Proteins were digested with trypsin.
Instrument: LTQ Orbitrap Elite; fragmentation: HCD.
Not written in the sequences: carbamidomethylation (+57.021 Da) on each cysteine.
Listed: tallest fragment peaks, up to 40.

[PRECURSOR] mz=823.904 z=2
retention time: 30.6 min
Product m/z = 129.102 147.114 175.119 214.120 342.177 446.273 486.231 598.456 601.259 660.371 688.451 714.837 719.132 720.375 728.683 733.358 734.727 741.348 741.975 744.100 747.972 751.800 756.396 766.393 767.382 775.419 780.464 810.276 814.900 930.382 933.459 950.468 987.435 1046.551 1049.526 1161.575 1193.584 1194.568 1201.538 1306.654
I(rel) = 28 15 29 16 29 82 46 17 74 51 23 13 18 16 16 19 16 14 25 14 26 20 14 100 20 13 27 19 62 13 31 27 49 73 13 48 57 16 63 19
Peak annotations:
766.393  y_14 2+
446.273  y_4
601.259  b_5
1046.551  y_10
1201.538  b_11
814.900  prec-H2O 2+
660.371  y_6
987.435  b_9
1161.575  y_11
486.231  b_4
933.459  y_9
175.119  y_1
Ranking:
  DRVDDLGTDVDSIAR [0.99]
PTMs: none; Molecular formula: C66H111N21O28; Calculated monoisotopic mass: 1645.7907 Da; Intensity explained: 56%; Cleavages seen: 7 of 14; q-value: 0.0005; Precursor neutral mass: 1645.793 Da; Order taken from the database: R2-D4, G7-D9, V10-D11, S12-A14